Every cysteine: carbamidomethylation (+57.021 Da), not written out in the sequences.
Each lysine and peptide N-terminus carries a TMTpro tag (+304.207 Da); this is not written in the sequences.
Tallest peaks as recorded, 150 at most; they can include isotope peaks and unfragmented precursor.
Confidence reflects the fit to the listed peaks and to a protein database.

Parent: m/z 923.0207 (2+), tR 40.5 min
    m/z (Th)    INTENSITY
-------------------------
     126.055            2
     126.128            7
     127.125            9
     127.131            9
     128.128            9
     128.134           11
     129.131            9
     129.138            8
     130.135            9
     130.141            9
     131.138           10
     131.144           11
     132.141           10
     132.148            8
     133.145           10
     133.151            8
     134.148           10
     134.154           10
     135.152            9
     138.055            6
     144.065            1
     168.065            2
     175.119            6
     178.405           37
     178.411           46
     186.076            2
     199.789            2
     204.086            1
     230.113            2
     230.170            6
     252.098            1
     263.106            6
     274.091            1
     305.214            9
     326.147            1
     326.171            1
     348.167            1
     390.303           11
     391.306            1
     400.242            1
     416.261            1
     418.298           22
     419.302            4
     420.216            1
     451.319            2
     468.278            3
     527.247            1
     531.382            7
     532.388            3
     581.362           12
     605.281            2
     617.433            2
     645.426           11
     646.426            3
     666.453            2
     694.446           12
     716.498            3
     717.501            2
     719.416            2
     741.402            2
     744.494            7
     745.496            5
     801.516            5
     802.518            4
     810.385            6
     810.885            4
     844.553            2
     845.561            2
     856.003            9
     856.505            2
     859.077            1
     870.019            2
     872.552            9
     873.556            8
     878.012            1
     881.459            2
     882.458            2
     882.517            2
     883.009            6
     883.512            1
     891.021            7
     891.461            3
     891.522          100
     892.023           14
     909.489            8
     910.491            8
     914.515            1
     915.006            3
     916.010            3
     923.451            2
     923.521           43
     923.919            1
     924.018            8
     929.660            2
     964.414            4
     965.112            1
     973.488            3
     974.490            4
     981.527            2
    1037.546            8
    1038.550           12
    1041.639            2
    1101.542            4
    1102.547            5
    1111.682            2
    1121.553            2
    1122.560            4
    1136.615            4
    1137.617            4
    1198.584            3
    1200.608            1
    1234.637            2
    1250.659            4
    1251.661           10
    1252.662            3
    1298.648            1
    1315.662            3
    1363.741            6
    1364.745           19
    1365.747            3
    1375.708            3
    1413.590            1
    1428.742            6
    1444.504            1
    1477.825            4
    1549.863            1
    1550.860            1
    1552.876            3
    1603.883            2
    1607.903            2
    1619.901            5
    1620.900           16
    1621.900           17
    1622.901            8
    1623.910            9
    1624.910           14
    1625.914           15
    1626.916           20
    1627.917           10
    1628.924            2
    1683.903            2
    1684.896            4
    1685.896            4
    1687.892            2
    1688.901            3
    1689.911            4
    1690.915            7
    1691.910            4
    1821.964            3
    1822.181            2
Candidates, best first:
1. ILNVGAPAAGM[+15.9949]NAAVR 80%
2. something else 20%
Interpreted peaks: [(175.119, "y1"), (416.261, "y4"), (973.488, "y10"), (1101.542, "y12"), (1200.608, "y13"), (418.298, "b1"), (531.382, "b2"), (645.426, "b3"), (744.494, "b4"), (801.516, "b5"), (872.552, "b6"), (1111.682, "b9"), (741.402, "y8-CH4SO"), (909.489, "y10-CH4SO"), (1037.546, "y12-CH4SO"), (1136.615, "y13-CH4SO"), (1250.659, "y14-CH4SO"), (1363.741, "y15-CH4SO"), (390.303, "a1"), (617.433, "a3"), (716.498, "a4"), (844.553, "a6"), (891.021, "p-CH4SO^2+"), (914.515, "p-NH3^2+"), (305.214, "tag ion"), (126.128, "reporter"), (127.125, "reporter"), (127.131, "reporter"), (128.128, "reporter"), (128.134, "reporter"), (129.131, "reporter"), (129.138, "reporter"), (130.135, "reporter"), (130.141, "reporter"), (131.138, "reporter"), (131.144, "reporter"), (132.141, "reporter"), (132.148, "reporter"), (133.145, "reporter"), (133.151, "reporter"), (134.148, "reporter"), (134.154, "reporter"), (135.152, "reporter"), (391.306, "a1 isotope"), (419.302, "b1 isotope"), (532.388, "b2 isotope"), (646.426, "b3 isotope"), (717.501, "a4 isotope"), (745.496, "b4 isotope"), (802.518, "b5 isotope"), (873.556, "b6 isotope"), (910.491, "y10-CH4SO isotope"), (1102.547, "y12 isotope"), (1137.617, "y13-CH4SO isotope")]

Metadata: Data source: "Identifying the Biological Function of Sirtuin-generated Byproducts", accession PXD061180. This sample is of Homo sapiens origin. Sample details: strain: HCT116; material: cell lysate; extract: soluble fraction after 48-58 °C heat gradient; multiplexed treatments: water control, O-acetyl-ADP-ribose, ADP-ribose, nicotinamide, NAD, AMP (1 mM each). The peptides result from digestion with trypsin. The instrument was Orbitrap Fusion Lumos, and the fragmentation method was HCD.